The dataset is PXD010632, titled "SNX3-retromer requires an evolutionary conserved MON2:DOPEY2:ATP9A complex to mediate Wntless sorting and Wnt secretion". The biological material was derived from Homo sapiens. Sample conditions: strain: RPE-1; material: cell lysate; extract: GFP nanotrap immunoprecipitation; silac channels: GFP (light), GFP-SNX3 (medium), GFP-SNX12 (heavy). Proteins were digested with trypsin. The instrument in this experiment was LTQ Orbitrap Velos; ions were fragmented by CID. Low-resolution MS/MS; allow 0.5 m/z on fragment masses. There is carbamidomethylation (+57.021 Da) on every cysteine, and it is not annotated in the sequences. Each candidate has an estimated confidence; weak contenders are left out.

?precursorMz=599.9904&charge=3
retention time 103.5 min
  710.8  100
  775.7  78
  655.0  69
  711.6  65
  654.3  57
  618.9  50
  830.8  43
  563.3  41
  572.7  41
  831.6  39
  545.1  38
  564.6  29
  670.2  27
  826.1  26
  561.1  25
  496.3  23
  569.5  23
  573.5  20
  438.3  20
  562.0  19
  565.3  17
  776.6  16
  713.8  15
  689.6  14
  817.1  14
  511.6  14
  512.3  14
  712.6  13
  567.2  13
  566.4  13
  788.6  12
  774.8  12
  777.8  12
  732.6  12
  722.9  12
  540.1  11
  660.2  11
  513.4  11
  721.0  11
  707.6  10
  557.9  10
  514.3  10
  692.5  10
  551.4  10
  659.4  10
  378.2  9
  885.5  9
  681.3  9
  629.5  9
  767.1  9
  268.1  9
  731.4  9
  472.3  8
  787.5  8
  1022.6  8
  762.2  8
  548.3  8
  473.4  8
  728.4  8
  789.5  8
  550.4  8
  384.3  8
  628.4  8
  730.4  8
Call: M[Oxidation]TELADVFSGVK[Label:13C(6)15N(2)]PLTR[Label:13C(6)15N(4)] - 99%
Modifications: oxidation on M1, a heavy SILAC label on K12 and a heavy SILAC label on R16
Formula: C66[13C]12H130N14[15N]6O25S
Calculated monoisotopic mass: 1796.9461 Da
Intensity explained: 31%
From protein: WASH complex subunit 5 (WASHC5, Q12768)
Residues: 450-465
Neutral mass: 1796.949 Da
Order taken from the database: D6-V7, V11-K12, P13-R16
Ion assignments: 268.1 y(2)-H2O, 378.2 b(3), 438.3 y(8)^2, 496.3 y(4), 618.9 y(11)^2, 654.3 y(12)^2, 710.8 y(13)^2, 731.4 y(6), 775.7 y(14)^2, 788.6 y(7), 826.1 y(15)^2, 1022.6 y(9)